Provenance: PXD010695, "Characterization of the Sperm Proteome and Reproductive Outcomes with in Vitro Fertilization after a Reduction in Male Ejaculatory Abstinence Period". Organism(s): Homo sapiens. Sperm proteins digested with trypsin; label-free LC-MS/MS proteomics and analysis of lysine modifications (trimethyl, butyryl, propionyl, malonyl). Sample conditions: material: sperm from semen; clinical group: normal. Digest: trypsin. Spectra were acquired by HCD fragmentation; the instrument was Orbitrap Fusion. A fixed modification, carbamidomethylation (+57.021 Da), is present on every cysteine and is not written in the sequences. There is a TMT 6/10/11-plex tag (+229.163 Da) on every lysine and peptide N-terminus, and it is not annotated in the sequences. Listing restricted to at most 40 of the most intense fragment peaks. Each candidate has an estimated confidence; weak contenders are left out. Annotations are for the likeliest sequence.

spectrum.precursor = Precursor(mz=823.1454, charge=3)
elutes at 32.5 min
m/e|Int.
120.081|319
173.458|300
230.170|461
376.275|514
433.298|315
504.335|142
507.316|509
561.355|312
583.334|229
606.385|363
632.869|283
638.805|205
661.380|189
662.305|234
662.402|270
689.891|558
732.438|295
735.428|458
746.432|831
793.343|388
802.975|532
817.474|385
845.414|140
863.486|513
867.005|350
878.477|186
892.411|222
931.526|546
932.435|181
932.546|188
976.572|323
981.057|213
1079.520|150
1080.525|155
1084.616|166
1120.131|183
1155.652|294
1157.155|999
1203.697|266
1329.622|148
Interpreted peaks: [(376.275, "y1 +K"), (507.316, "y2 +M"), (606.385, "y3 +V"), (735.428, "y4 +E"), (863.486, "y5 +Q"), (976.572, "y6 +L"), (1203.697, "y9 +GGL"), (583.334, "b7++"), (632.869, "b8++ +V"), (661.380, "b9++ +G"), (689.891, "b10++ +G"), (746.432, "b11++ +L"), (802.975, "b12++ +L"), (867.005, "b13++ +Q"), (931.526, "b14++ +E"), (981.057, "b15++ +V"), (817.474, "precursor-NH3+++"), (230.170, "cleaved tag")]
Match: AAEKGYSVGGLLQEVMK [0.99]
Molecular formula: C102[13C]12H190N23[15N]3O31S | Theoretical neutral mass: 2466.4125 Da | Mass error: +0.8 ppm | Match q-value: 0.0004 | Protein match: A-kinase anchor protein 4 (AKAP4, Q5JQC9) | Species: Homo sapiens | Measured neutral mass: 2466.414 Da | Order not fixed by the main ion series: A1-S7